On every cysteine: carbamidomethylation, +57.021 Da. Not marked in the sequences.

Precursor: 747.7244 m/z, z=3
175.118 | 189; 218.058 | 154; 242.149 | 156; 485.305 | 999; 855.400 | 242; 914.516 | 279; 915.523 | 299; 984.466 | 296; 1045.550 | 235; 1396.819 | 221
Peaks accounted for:
y5 485.305
y9 914.516
y10 +M 1045.550
b3 +AGI 242.149
b10 984.466
int GC 218.058
y9 13C 915.523
Peptide: AGIAAEDVQEVIMGCVLPAGLK [60%] / anything else [40%]
Neutral mass: 2240.151 Da

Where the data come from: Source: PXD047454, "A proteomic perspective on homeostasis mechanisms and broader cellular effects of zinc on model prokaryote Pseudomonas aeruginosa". Source organism: Pseudomonas aeruginosa PAO1. The sample: material: cells; medium: M9 minimal medium; time: 16 h (mid-log phase). Protease for the digest: trypsin. Measured on Q Exactive.